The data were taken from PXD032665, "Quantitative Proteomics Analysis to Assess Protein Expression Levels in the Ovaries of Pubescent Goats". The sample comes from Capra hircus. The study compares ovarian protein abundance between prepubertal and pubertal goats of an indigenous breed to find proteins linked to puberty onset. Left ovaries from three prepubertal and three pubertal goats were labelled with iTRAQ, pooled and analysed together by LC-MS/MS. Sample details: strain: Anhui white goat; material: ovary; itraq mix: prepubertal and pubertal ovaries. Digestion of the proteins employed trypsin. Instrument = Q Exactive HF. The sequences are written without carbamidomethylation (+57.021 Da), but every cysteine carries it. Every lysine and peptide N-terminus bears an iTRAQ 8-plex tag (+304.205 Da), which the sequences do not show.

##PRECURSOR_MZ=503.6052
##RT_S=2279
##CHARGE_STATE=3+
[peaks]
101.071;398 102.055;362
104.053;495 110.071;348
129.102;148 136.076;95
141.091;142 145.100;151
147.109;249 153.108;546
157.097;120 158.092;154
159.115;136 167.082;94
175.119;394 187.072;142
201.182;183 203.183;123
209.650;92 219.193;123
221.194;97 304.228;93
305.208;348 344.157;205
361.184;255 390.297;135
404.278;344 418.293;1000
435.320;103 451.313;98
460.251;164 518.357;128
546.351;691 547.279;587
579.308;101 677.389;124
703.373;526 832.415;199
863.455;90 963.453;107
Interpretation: LQMEGVSVGER
Match confidence: 0.99
Modified residues: only the fixed ones
Chemical formula: C56[13C]7H109N18[15N]O21S
Theoretical neutral mass: 1507.7971 Da
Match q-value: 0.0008
Ion assignments:
- imm(Q), 101.071
- imm(E), 102.055
- imm(M), 104.053
- int. GV-CO, 129.102
- int. GV, 157.097
- y1-NH3+, 158.092
- y1+, 175.119
- int. EG, 187.072
- y3-NH3+, 344.157
- y3+, 361.184
- a1+, 390.297
- b1+, 418.293
- y4+, 460.251
- a2+, 518.357
- b2+, 546.351
- y5+, 547.279
- b3+, 677.389
- y7+, 703.373
- y8+, 832.415
- b5+, 863.455
- y9+, 963.453